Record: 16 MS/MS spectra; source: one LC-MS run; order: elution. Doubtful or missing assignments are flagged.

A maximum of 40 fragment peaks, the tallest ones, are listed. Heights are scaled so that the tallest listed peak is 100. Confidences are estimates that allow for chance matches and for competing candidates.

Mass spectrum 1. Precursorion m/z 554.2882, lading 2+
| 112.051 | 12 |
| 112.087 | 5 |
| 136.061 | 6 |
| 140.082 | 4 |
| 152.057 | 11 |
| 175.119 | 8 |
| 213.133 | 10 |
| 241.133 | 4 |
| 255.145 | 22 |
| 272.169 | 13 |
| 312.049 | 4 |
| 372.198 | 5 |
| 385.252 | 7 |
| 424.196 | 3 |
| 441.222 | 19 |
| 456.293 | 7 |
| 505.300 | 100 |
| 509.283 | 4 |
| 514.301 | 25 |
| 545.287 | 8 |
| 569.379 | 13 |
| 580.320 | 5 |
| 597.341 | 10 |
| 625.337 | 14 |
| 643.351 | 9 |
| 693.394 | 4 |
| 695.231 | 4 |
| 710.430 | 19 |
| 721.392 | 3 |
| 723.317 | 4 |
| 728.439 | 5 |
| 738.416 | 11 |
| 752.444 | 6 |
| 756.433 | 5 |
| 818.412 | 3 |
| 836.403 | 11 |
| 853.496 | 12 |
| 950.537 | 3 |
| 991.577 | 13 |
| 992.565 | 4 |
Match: RTNS(+79.97)LALPR (confidence 0.99)
Modifications: phosphorylation on S4; Explained intensity: 61%; Bonds covered: 6 of 8; Neutral mass: 1106.562 Da
Matched peaks: 505.300 is p-H3PO4²⁺, 255.145 is y2-NH3, 441.222 is b4-H3PO4, 625.337 is b6-H3PO4, 569.379 is y5, 272.169 is y2, 853.496 is y8-H3PO4, 836.403 is b7, 738.416 is b7-H3PO4, 175.119 is y1, 545.287 is p-H2O²⁺, 385.252 is y3, 456.293 is y4, 752.444 is y7-H3PO4, 112.087 is R-NH3 immonium, 372.198 is b3, 723.317 is b6, 241.133 is b2-NH3

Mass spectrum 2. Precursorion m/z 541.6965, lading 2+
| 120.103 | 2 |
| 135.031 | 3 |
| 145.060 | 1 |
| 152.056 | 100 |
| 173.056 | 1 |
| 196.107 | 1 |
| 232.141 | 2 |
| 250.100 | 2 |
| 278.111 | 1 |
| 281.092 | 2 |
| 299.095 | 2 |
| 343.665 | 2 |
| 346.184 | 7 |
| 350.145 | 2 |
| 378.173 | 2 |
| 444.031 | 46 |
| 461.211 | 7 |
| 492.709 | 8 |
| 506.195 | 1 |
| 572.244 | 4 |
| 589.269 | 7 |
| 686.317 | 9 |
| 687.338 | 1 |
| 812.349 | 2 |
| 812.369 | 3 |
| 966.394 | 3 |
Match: DGGS(+79.97)PQDNGR (confidence 0.99)
Modifications: phosphorylation on S4; Explained intensity: 24%; Bonds covered: 6 of 9; Neutral mass: 1081.378 Da
Matched peaks: 686.317 is y6, 492.709 is p-H3PO4²⁺, 589.269 is y5, 461.211 is y4, 346.184 is y3, 572.244 is y5-NH3, 812.369 is y8-H3PO4, 378.173 is y7-H3PO4²⁺, 232.141 is y2, 343.665 is y6²⁺, 145.060 is a2, 173.056 is b2

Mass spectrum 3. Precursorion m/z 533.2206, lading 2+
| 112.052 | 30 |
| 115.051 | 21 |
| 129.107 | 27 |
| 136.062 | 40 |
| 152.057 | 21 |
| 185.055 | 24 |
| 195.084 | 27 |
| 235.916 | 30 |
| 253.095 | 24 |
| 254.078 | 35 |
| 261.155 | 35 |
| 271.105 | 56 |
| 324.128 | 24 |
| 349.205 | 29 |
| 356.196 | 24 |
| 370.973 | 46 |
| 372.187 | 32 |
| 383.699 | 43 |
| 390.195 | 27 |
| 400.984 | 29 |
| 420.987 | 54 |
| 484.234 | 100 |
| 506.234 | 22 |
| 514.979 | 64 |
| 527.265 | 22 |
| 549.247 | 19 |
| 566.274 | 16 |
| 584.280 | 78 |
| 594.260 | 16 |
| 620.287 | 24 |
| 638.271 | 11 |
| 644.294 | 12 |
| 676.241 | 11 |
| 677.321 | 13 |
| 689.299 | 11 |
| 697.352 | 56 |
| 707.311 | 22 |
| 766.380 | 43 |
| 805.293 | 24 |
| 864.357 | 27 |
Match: SNS(+79.97)LGHENK (confidence 0.99)
Modifications: phosphorylation on S3; Explained intensity: 50%; Bonds covered: 6 of 8; Neutral mass: 1064.427 Da
Matched peaks: 484.234 is p-H3PO4²⁺, 584.280 is y5, 271.105 is b3-H3PO4, 697.352 is y6, 383.699 is y7-H3PO4²⁺, 766.380 is y7-H3PO4, 261.155 is y2, 372.187 is y3-H2O, 390.195 is y3, 864.357 is y7, 805.293 is b7, 185.055 is b2-NH3, 324.128 is internal-GHE, 527.265 is y4, 707.311 is b7-H3PO4, 566.274 is y5-H2O, 676.241 is b6

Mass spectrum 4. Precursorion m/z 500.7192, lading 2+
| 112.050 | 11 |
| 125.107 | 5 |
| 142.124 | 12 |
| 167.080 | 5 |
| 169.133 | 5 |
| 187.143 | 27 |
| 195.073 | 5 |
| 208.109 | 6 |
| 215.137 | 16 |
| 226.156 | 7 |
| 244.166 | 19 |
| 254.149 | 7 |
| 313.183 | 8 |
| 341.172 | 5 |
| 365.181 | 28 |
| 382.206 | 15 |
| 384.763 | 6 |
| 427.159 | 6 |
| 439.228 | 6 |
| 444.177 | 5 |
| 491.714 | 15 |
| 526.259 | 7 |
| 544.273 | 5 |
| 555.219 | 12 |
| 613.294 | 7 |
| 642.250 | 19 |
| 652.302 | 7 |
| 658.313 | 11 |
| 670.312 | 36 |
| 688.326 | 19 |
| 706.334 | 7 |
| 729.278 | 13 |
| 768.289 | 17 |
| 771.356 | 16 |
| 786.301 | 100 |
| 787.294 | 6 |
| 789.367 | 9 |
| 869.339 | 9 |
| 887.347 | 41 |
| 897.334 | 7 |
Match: LTGSSGSS(+79.97)PK (confidence 0.95)
Modifications: phosphorylation on S8; Explained intensity: 61%; Bonds covered: 6 of 9; Neutral mass: 999.424 Da
Matched peaks: 786.301 is y8, 887.347 is y9, 187.143 is a2, 244.166 is y2, 642.250 is y6, 688.326 is y8-H3PO4, 768.289 is y8-H2O, 215.137 is b2, 491.714 is p-H2O²⁺, 729.278 is y7, 555.219 is y5, 789.367 is y9-H3PO4, 869.339 is y9-H2O, 313.183 is y3-H3PO4, 254.149 is b3-H2O, 226.156 is y2-H2O, 544.273 is y6-H3PO4, 444.177 is y9²⁺

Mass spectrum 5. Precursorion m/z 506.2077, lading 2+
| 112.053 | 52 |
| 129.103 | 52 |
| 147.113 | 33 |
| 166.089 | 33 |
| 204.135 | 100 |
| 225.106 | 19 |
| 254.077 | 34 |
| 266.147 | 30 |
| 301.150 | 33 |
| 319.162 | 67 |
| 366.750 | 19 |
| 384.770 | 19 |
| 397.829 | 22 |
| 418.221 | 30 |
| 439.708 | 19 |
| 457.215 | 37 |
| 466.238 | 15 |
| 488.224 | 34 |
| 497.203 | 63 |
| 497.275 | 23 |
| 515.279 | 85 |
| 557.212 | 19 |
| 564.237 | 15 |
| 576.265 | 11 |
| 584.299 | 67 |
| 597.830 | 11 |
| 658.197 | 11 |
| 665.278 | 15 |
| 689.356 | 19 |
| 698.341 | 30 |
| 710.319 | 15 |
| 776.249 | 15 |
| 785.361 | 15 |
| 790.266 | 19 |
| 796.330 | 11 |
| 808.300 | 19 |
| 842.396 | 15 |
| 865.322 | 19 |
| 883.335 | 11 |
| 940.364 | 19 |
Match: AGSNS(+79.97)PVDGK (confidence 0.99)
Modifications: phosphorylation on S5; Explained intensity: 63%; Bonds covered: 7 of 9; Neutral mass: 1010.401 Da
Matched peaks: 204.135 is y2, 515.279 is y5, 319.162 is y3, 584.299 is y6-H3PO4, 497.203 is p-H2O²⁺, 129.103 is y1-H2O, 457.215 is p-H3PO4²⁺, 147.113 is y1, 301.150 is y3-H2O, 418.221 is y4, 698.341 is y7-H3PO4, 497.275 is y5-H2O, 790.266 is b8-H2O, 808.300 is b8, 865.322 is b9, 940.364 is y9, 710.319 is b8-H3PO4, 842.396 is y9-H3PO4, 796.330 is y7

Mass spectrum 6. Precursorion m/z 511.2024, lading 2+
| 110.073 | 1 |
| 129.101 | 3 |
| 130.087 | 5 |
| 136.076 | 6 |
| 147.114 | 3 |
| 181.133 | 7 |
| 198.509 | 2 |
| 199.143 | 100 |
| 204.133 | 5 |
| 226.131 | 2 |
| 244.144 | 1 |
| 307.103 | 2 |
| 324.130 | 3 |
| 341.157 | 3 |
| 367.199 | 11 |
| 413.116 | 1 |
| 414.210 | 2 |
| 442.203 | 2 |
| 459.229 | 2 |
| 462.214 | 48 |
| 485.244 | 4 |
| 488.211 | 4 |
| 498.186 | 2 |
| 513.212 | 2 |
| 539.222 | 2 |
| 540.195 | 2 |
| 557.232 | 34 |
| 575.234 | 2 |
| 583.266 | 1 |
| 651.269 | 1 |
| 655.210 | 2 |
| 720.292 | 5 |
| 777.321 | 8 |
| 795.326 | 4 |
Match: S(+79.97)RDTDYGK (confidence 0.95)
Modifications: phosphorylation on S1; Explained intensity: 50%; Bonds covered: 4 of 7; Neutral mass: 1020.390 Da
Matched peaks: 462.214 is p-H3PO4²⁺, 557.232 is b5-H3PO4, 367.199 is y3, 777.321 is b7-H3PO4, 136.076 is Y immonium, 130.087 is y1-NH3, 204.133 is y2, 720.292 is b6-H3PO4, 488.211 is internal-RDTD, 129.101 is y1-H2O, 341.157 is b3-H3PO4, 147.114 is y1, 442.203 is b4-H3PO4, 655.210 is b5, 226.131 is b2-H3PO4, 583.266 is y5

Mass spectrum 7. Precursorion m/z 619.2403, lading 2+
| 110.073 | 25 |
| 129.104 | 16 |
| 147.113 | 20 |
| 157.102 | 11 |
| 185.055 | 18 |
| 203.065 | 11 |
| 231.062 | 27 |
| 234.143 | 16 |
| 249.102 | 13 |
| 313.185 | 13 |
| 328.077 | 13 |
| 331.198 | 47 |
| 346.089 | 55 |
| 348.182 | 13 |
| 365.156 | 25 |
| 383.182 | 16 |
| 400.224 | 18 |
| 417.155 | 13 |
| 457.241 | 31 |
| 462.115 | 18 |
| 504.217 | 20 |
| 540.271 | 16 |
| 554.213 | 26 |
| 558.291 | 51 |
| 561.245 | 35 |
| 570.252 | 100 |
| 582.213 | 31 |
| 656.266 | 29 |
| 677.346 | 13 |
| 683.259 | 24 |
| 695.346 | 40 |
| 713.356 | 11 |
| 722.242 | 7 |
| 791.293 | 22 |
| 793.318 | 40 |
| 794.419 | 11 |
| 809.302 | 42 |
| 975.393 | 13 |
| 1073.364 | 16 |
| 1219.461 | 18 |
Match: DDDVHTGS(+79.97)PSK (confidence 0.99)
Modifications: phosphorylation on S8; Explained intensity: 71%; Bonds covered: 8 of 10; Neutral mass: 1236.466 Da
Matched peaks: 570.252 is p-H3PO4²⁺, 346.089 is b3, 558.291 is y6-H3PO4, 331.198 is y3, 809.302 is b8-H3PO4, 695.346 is y7-H3PO4, 793.318 is y7, 457.241 is y5-H3PO4, 582.213 is b5, 656.266 is y6, 231.062 is b2, 110.073 is H immonium, 683.259 is b6, 504.217 is y9²⁺, 147.113 is y1, 400.224 is y4-H3PO4, 1073.364 is b10-H2O, 234.143 is y2, 313.185 is y3-H2O, 328.077 is b3-H2O, 348.182 is y7-H3PO4²⁺, 203.065 is a2, 794.419 is y8-H3PO4

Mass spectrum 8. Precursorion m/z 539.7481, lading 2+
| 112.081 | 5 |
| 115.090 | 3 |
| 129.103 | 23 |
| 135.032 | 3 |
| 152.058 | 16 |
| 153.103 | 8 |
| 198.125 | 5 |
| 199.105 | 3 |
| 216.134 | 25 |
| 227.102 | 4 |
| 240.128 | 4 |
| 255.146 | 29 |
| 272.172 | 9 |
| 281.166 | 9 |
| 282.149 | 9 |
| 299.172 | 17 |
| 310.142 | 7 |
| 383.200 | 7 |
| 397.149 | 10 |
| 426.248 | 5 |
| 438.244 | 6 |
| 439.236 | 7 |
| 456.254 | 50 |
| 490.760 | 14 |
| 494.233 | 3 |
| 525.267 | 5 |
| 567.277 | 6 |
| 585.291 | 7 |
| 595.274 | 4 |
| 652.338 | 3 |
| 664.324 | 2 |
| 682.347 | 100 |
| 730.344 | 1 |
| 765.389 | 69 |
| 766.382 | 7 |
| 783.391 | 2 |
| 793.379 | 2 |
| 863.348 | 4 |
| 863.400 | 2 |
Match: SKT(+79.97)PEPSPR (confidence 0.99)
Modifications: phosphorylation on T3; Explained intensity: 74%; Bonds covered: 5 of 8; Neutral mass: 1077.482 Da
Matched peaks: 682.347 is y6, 765.389 is y7-H3PO4, 456.254 is y4, 255.146 is y2-NH3, 216.134 is b2, 299.172 is b3-H3PO4, 490.760 is p-H3PO4²⁺, 397.149 is b3, 272.172 is y2, 439.236 is y4-NH3, 383.200 is y7-H3PO4²⁺, 585.291 is y5, 438.244 is y4-H2O, 198.125 is b2-H2O, 525.267 is b5-H3PO4, 227.102 is internal-PE, 199.105 is b2-NH3

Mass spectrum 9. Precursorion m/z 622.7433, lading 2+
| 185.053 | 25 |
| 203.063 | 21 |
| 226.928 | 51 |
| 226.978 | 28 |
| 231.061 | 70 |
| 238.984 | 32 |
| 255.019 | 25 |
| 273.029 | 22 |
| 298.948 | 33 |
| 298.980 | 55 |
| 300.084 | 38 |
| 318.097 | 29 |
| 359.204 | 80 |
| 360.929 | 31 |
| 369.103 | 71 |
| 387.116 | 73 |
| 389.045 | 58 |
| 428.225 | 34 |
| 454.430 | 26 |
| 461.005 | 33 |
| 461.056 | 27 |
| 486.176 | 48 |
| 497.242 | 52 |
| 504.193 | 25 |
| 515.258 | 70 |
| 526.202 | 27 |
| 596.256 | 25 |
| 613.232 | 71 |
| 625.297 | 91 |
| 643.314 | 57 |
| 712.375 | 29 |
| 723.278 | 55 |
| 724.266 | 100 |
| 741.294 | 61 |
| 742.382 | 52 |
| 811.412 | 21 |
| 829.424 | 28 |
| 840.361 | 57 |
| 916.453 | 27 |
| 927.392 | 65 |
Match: DDSSVQSS(+79.97)PSR (confidence 0.98)
Modifications: phosphorylation on S8; Explained intensity: 57%; Bonds covered: 7 of 10; Neutral mass: 1243.472 Da
Matched peaks: 724.266 is y6-NH3, 359.204 is y3, 387.116 is b4-H2O, 613.232 is y5, 515.258 is y5-H3PO4, 231.061 is b2, 927.392 is y8, 741.294 is y6, 840.361 is y7, 643.314 is y6-H3PO4, 723.278 is y6-H2O, 742.382 is y7-H3PO4, 300.084 is b3-H2O, 428.225 is y4-H3PO4, 318.097 is b3, 829.424 is y8-H3PO4, 526.202 is y4, 916.453 is y9-H3PO4, 504.193 is b5, 203.063 is a2

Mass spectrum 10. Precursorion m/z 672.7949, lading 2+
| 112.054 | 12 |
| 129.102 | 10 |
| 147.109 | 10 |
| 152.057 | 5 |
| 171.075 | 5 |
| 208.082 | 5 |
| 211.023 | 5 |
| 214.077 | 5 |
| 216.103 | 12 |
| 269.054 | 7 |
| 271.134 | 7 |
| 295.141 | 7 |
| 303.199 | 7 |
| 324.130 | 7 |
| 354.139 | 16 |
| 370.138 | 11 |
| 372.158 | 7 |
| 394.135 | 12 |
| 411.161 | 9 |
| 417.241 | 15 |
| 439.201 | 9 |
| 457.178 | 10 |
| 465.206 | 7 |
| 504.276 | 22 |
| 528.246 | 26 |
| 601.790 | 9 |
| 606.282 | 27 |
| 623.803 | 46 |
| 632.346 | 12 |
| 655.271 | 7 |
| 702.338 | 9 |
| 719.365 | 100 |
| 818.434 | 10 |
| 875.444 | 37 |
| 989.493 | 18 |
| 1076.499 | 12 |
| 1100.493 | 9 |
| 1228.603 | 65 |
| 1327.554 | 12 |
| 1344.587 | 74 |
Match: S(+79.97)TSNGVSQSNGVK (confidence 0.60) or ST(+79.97)SNGVSQSNGVK (confidence 0.35)
These differ only in where the modification sits.
Neutral mass: 1343.575 Da
Matched peaks (top candidate): 719.365 is y7, 623.803 is p-H3PO4²⁺, 875.444 is y9, 528.246 is b6-H3PO4, 504.276 is y5, 989.493 is y10, 417.241 is y4, 632.346 is y6, 818.434 is y8, 129.102 is y1-H2O, 702.338 is y7-NH3, 1100.493 is b12-H3PO4, 303.199 is y3, 269.054 is b2, 372.158 is b4-H3PO4, 171.075 is b2-H3PO4

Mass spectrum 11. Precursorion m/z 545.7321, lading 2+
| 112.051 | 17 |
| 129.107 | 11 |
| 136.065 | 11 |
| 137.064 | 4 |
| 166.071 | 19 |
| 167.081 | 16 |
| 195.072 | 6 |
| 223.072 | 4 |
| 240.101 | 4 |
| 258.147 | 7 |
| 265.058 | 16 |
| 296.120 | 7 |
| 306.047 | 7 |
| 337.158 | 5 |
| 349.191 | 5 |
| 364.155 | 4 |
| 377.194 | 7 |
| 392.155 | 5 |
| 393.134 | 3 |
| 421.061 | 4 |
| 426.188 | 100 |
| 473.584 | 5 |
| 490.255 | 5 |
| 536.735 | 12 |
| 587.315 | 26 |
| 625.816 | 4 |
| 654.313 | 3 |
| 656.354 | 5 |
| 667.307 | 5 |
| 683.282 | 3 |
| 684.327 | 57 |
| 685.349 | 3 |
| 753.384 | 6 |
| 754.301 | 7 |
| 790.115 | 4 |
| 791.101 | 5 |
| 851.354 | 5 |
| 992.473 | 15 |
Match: (-17.03)-QQPS(+79.97)PTNQK (confidence 0.99)
Modifications: cyclisation to pyroglutamate on the N-terminus and phosphorylation on S4; Explained intensity: 46%; Bonds covered: 4 of 8; Neutral mass: 1089.450 Da
Matched peaks: 426.188 is y7²⁺, 587.315 is y5, 265.058 is internal-PS(+79.97), 536.735 is p-H2O²⁺, 258.147 is y2-NH3, 377.194 is y7-H3PO4²⁺, 754.301 is y6, 753.384 is y7-H3PO4, 490.255 is y4, 851.354 is y7, 223.072 is b2-NH3, 240.101 is b2

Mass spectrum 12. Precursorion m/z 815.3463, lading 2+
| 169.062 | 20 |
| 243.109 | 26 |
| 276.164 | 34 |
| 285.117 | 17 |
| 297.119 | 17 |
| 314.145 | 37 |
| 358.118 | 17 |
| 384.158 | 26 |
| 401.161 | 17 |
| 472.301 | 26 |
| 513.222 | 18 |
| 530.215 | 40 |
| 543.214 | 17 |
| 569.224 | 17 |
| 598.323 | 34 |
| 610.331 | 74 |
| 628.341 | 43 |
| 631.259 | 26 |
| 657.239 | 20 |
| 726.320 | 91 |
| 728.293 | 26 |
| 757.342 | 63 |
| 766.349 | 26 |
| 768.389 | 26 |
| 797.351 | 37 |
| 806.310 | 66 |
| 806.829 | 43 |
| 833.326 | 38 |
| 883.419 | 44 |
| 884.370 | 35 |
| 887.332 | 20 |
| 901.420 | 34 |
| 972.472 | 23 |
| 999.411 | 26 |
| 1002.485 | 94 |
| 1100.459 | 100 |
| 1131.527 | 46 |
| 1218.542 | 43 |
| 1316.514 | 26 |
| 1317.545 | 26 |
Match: ANQSETDSASS(+79.97)PVTR (confidence 0.75) or ANQSETDSASSPVT(+79.97)R (confidence 0.10)
These differ only in where the modification sits.
Neutral mass: 1628.678 Da
Matched peaks (top candidate): 1100.459 is y10, 1002.485 is y10-H3PO4, 726.320 is y6, 1131.527 is y11-H3PO4, 628.341 is y6-H3PO4, 806.829 is p-NH3²⁺, 1218.542 is y12-H3PO4, 530.215 is b5, 833.326 is b8, 314.145 is b3, 797.351 is y7, 884.370 is y8, 276.164 is y2, 901.420 is y9-H3PO4, 243.109 is internal-NQ, 384.158 is b4-NH3, 631.259 is b6, 728.293 is b7-H2O, 766.349 is p-H3PO4²⁺, 999.411 is y9, 1316.514 is y12, 169.062 is b2-NH3, 887.332 is b9-NH3, 297.119 is b3-NH3

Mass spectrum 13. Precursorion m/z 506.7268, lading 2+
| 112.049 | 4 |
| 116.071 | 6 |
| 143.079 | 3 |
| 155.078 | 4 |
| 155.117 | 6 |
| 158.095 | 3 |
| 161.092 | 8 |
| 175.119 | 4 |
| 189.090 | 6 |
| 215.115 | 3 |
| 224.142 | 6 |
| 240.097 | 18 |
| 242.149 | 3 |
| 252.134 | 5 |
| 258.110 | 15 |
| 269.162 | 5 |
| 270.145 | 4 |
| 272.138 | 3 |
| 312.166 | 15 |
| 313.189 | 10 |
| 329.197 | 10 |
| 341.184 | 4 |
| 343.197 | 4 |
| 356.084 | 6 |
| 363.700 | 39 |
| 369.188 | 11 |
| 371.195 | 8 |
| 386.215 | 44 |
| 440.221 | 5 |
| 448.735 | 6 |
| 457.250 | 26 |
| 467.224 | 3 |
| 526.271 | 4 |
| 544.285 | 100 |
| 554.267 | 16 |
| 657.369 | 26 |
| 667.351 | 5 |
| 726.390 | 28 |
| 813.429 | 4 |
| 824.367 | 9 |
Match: TSS(+79.97)ISAGPGR (confidence 0.99)
Modifications: phosphorylation on S3; Explained intensity: 75%; Bonds covered: 7 of 9; Neutral mass: 1011.439 Da
Matched peaks: 544.285 is y6, 386.215 is y4, 363.700 is y8-H3PO4²⁺, 726.390 is y8-H3PO4, 457.250 is y5, 657.369 is y7, 312.166 is y3-NH3, 258.110 is b3-H3PO4, 369.188 is y4-NH3, 329.197 is y3, 824.367 is y8, 371.195 is b4-H3PO4, 161.092 is a2, 189.090 is b2, 356.084 is b3, 526.271 is y6-H2O, 813.429 is y9-H3PO4, 175.119 is y1, 215.115 is y2-NH3, 158.095 is y1-NH3

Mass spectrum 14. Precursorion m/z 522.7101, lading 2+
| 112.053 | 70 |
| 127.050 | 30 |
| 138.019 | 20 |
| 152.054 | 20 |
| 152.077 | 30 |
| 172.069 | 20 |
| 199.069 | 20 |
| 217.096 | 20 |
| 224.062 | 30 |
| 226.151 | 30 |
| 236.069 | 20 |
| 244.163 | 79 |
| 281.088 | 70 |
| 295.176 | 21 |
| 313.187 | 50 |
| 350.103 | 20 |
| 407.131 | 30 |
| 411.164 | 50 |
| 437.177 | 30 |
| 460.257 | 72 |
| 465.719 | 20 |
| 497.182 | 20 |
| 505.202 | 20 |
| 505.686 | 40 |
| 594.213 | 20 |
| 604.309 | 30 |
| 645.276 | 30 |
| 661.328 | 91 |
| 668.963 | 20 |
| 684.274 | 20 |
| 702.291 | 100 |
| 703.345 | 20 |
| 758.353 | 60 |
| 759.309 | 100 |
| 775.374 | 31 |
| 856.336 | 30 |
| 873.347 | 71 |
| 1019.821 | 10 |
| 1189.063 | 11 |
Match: GNNGGSFS(+79.97)PK (confidence 0.99)
Modifications: phosphorylation on S8; Explained intensity: 54%; Bonds covered: 6 of 9; Neutral mass: 1043.406 Da
Matched peaks: 702.291 is y6, 759.309 is y7, 661.328 is y7-H3PO4, 244.163 is y2, 460.257 is y4-H3PO4, 873.347 is y8, 313.187 is y3-H3PO4, 411.164 is y3, 775.374 is y8-H3PO4, 437.177 is y8²⁺, 604.309 is y6-H3PO4, 645.276 is y5, 856.336 is y8-NH3, 172.069 is b2, 684.274 is y6-H2O

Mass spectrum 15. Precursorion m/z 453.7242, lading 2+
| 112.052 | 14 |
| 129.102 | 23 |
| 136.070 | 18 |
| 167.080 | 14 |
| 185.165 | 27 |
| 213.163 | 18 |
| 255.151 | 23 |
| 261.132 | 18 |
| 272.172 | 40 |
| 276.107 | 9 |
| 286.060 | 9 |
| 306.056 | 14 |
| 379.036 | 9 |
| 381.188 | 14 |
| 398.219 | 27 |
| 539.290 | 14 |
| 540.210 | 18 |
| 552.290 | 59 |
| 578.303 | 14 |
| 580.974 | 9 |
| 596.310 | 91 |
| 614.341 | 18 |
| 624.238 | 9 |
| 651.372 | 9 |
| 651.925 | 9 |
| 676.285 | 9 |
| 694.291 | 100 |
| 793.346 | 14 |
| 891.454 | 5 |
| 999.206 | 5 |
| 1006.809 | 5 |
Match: LVGPTS(+79.97)PR (confidence 0.95)
Modifications: phosphorylation on S6; Explained intensity: 50%; Bonds covered: 4 of 7; Neutral mass: 905.434 Da
Matched peaks: 694.291 is y6, 596.310 is y6-H3PO4, 272.172 is y2, 185.165 is a2, 213.163 is b2, 540.210 is y4, 539.290 is y5-H3PO4, 793.346 is y7, 676.285 is y6-H2O

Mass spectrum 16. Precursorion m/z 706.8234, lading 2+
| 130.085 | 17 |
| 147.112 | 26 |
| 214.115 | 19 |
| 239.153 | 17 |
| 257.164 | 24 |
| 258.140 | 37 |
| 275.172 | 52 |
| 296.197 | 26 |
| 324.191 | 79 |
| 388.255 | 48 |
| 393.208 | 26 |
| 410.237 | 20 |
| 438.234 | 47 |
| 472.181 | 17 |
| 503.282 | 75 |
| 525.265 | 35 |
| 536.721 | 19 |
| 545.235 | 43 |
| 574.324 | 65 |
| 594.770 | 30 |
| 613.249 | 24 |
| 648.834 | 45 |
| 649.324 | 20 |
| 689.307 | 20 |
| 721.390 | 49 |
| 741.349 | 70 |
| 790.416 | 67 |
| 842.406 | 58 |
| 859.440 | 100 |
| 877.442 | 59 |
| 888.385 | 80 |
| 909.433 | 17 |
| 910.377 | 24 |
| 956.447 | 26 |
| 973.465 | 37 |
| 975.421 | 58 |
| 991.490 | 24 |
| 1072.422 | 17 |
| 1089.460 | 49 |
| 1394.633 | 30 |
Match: DGAELS(+79.97)TRDLQK (confidence 0.75) or DGAELST(+79.97)RDLQK (confidence 0.15)
These differ only in where the modification sits.
Neutral mass: 1411.632 Da
Matched peaks (top candidate): 503.282 is y4, 275.172 is y2, 388.255 is y3, 258.140 is y2-NH3, 147.112 is y1, 910.377 is b8, 649.324 is y11²⁺, 909.433 is y7-H2O, 130.085 is y1-NH3

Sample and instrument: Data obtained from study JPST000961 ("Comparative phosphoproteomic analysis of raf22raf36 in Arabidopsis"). The sample was prepared from Arabidopsis thaliana. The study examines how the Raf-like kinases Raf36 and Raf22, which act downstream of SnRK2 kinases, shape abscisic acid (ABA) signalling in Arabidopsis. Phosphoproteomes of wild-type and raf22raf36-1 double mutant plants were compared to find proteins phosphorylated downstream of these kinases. Cleaved with trypsin. Data were collected on TripleTOF 5600.